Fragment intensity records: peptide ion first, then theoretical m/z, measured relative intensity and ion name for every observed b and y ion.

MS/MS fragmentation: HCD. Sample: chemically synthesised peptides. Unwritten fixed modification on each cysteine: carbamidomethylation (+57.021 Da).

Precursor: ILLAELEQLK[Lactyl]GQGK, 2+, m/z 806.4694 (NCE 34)
	147.113 8 (y1+)
	204.134 23 (y2+)
	227.175 100 (b2+)
	332.193 7 (y3+)
	340.259 23 (b3+)
	389.214 63 (y4+)
	411.297 6 (b4+)
	540.339 10 (b5+)
	589.330 48 (y5+)
	653.423 1 (b6+)
	702.414 28 (y6+)
	830.473 20 (y7+)
	910.524 3 (b8+)
	959.516 34 (y8+)
	1072.600 29 (y9+)
	1201.642 24 (y10+)
	1272.679 32 (y11+)
	1385.763 20 (y12+)
	1498.848 2 (y13+)

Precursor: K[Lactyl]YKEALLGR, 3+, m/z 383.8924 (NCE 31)
	175.119 51 (y1+)
	229.658 5 (y4++)
	232.140 56 (y2+)
	311.166 5 (b4++)
	345.224 100 (y3+)
	346.684 13 (b5++)
	364.187 6 (b2+)
	393.745 3 (y7++)
	403.226 15 (b6++)
	458.309 20 (y4+)
	459.768 5 (b7++)
	475.277 5 (y8++)
	488.279 1 (b8++)
	492.282 1 (b3+)
	529.346 6 (y5+)
	621.324 11 (b4+)
	658.388 5 (y6+)
	692.361 35 (b5+)
	805.445 6 (b6+)

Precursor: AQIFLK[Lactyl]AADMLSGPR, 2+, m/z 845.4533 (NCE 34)
	175.119 45 (y1+)
	200.103 100 (b2+)
	272.172 5 (y2+)
	313.187 48 (b3+)
	329.193 7 (y3+)
	416.225 11 (y4+)
	460.255 16 (b4+)
	529.309 8 (y5+)
	660.350 37 (y6+)
	775.377 25 (y7+)
	846.414 82 (y8+)
	917.451 96 (y9+)
	1117.567 83 (y10+)
	1230.651 53 (y11+)
	1377.719 55 (y12+)
	1490.804 16 (y13+)

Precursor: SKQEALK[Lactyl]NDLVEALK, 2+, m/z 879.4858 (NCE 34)
	147.113 70 (y1+)
	216.134 87 (b2+)
	260.197 60 (y2+)
	331.234 54 (y3+)
	344.193 56 (b3+)
	460.277 68 (y4+)
	473.235 19 (b4+)
	486.261 58 (b8++)
	543.775 12 (b9++)
	544.273 37 (b5+)
	559.345 31 (y5+)
	600.317 15 (b10++)
	657.357 36 (b6+)
	672.429 36 (y6+)
	714.372 12 (b12++)
	787.456 19 (y7+)
	857.473 32 (b7+)
	901.499 81 (y8+)
	971.516 10 (b8+)
	1086.543 24 (b9+)
	1101.615 100 (y9+)
	1199.627 17 (b10+)
	1214.699 69 (y10+)
	1285.736 83 (y11+)
	1298.695 17 (b11+)
	1414.779 62 (y12+)
	1427.738 8 (b12+)
	1498.775 12 (b13+)
	1542.837 24 (y13+)